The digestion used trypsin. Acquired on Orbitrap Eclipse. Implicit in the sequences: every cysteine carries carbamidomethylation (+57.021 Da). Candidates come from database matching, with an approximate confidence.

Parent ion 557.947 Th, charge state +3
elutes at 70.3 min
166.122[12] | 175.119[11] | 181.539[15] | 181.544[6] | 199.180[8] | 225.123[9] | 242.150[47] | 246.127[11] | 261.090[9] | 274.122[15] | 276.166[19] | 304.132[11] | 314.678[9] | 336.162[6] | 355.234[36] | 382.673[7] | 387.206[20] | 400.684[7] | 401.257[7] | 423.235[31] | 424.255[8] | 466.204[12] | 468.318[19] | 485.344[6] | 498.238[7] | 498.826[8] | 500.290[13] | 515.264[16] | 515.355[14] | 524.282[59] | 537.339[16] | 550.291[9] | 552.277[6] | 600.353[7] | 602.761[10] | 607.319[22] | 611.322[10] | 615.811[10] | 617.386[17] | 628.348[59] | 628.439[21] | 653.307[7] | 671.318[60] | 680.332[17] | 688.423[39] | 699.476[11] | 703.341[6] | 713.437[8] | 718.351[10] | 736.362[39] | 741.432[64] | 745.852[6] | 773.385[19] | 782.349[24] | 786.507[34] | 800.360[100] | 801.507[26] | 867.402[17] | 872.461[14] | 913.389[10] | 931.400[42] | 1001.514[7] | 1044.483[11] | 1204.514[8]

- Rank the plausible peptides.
  1) IQLLCLMEM(+15.99)TFTR - 99%

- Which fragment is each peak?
  y1 at 175.119 | y2 at 276.166 | y3 at 423.235 | y4 at 524.282 | y5 at 671.318 | y5++ at 336.162 | y6 at 800.360 | y6++ at 400.684 | y7 at 931.400 | y7++ at 466.204 | y8 at 1044.483 | y9 at 1204.514 | y9++ at 602.761 | b2 at 242.150 | b3 at 355.234 | b4 at 468.318 | b5 at 628.348 | b6 at 741.432 | b8 at 1001.514 | y5-CH4SO at 607.319 | y5-H2O at 653.307 | y6-CH4SO at 736.362 | y6-H2O at 782.349 | y7-CH4SO at 867.402 | y7-H2O at 913.389 | b2-NH3 at 225.123 | b5-NH3 at 611.322 | a5 at 600.353 | a6 at 713.437 | LC-CO internal at 246.127 | ME internal at 261.090 | LC internal at 274.122 | LLC internal at 387.206 | LLCL internal at 500.290 | QLLC internal at 515.264

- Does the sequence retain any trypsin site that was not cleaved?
  No missed sites.